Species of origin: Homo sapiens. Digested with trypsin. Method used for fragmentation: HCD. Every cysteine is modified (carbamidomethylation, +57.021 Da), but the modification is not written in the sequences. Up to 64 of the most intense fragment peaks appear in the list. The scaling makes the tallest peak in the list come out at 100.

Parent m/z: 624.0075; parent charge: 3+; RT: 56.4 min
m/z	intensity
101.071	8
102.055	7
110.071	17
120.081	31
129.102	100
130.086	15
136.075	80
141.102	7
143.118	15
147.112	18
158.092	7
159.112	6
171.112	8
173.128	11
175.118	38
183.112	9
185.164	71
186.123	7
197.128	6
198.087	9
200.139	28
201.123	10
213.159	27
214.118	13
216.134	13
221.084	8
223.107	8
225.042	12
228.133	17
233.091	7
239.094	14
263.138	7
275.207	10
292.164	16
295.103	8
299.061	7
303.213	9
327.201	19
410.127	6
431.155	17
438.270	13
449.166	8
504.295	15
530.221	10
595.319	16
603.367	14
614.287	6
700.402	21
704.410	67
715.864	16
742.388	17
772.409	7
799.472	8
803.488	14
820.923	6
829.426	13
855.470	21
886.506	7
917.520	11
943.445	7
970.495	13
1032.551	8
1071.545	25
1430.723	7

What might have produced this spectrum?
IVNLGSSKTDLFYERK, probability 99%

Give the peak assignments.
| m/z | ion |
|---|---|
| 102.055 | Imm-E |
| 120.081 | Imm-F |
| 129.102 | y1-H2O+ |
| 130.086 | y1-NH3+ |
| 136.075 | Imm-Y |
| 147.112 | y1+ |
| 185.164 | a2+ |
| 213.159 | b2+ |
| 303.213 | y2+ |
| 327.201 | b3+ |
| 595.319 | y4+ |
| 715.864 | y12++ |
| 742.388 | y5+ |
| 772.409 | y13++ |
| 799.472 | b8+ |
| 829.426 | y14++ |
| 855.470 | y6+ |
| 970.495 | y7+ |
| 1071.545 | y8+ |
| 1430.723 | y12+ |

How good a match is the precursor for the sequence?
Calculated m/z 624.0071 implies an error of +0.6 ppm.

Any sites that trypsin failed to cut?
2 missed: after K8 and R15.